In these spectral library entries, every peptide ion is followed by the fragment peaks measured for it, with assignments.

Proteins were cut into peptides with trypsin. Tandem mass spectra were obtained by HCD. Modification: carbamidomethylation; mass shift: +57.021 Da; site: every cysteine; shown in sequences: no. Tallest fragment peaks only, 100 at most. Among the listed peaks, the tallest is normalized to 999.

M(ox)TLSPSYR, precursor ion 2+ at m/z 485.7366
101.071 219
102.055 55
110.072 535
112.076 121
115.087 134
120.081 466
127.087 232
129.066 200
129.102 925
130.087 276
136.076 422 imm(Y)
139.087 74
143.118 325
147.113 366
155.082 408
157.097 196
158.092 215 y1-17
159.076 55
167.081 63
169.134 181
171.077 68
171.113 52
172.108 50
173.129 70
175.119 985 y1
181.097 56
183.149 57
185.092 211 b2-64
187.144 72
195.077 153
197.129 220
199.108 222
200.139 74
201.123 58
210.026 61
212.103 266
213.087 140
215.139 112
217.082 54
218.150 72
221.095 230 a2
221.129 65
224.140 58
225.123 137
226.119 145
227.103 618
230.114 53
240.098 206
240.134 109
242.151 63
244.165 334
249.091 380 b2
260.197 599
261.637 133 y4^2+
268.166 136
271.176 121
272.135 120
276.156 51
283.142 66
288.203 173
303.178 64
316.169 59
318.148 65
321.156 62 y2-17
338.182 228 y2
339.204 157
340.187 264
355.197 224
358.210 370
373.209 68
376.195 52
381.691 62
401.179 136
402.246 137
425.215 132 y3
431.194 56 b4-18
451.195 59
459.258 140
468.219 163
468.289 54
477.754 113
490.239 55
505.241 70 y4-17
515.237 62
522.268 999 y4
531.290 71
562.294 60
570.290 132
588.298 137
591.282 52
602.325 285
609.299 993 y5
688.412 373
715.411 267
722.383 696 y6
758.386 82
799.439 74
816.468 186
823.433 206 y7
833.417 274
Confidence: 99%

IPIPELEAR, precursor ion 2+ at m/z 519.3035
110.071 16
120.081 72
129.102 130
130.087 37
136.076 119
147.113 145
149.045 47
155.082 14
167.055 33
173.092 18 internal-EA-28
175.119 73 y1
183.149 520 a2
199.107 29 internal-PE-28
199.180 27
201.087 16 internal-EA
201.123 27
211.144 392 b2
227.103 49 internal-PE
232.141 15
233.165 188
242.186 35
246.156 110 y2
260.197 353
261.160 315
270.109 33
281.051 67
299.062 205
324.228 23 b3
340.187 24 internal-IPE
344.976 47
357.693 169 y6^2+
359.029 26
373.280 29
374.244 23
399.210 15
415.037 25
469.230 25 internal-PELE
488.284 93 y4
512.293 20
617.327 50 y5
675.356 32
697.350 40 y6-17
714.378 999 y6
822.428 33
827.462 153 y7
924.515 102 y8
Confidence: 99%

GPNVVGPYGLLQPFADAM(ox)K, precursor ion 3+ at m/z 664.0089
101.072 63 imm(Q)
110.072 58
120.081 317 imm(F)
129.102 160 y1-18
136.076 220 imm(Y)
147.113 56 y1
157.134 34
173.129 112
175.119 60
180.670 40
181.097 34
185.092 34
185.128 40
187.144 126
191.118 62
197.129 36
200.184 35
201.123 47
203.062 37
213.638 999
213.650 93
217.134 131
242.150 42
244.093 38
245.128 39
294.148 60 y2
301.187 43 y3-64
340.200 45 a4
365.186 127 y3
368.193 72 b4
384.972 286
416.214 48 y4-64
422.241 57
431.193 63 internal-PFAD
439.267 55
450.232 54 b5-17
486.987 108
487.253 55 y5-64
488.251 65
551.250 74 y5
589.307 44
607.267 47
646.331 38
698.318 42 y6
725.369 145
729.393 51
731.372 409 y7-64
734.289 46
743.382 63
795.370 538 y7
841.418 72 b9
842.408 144
906.404 65 y8-17
954.504 117 b10
1050.588 42
Confidence: 99%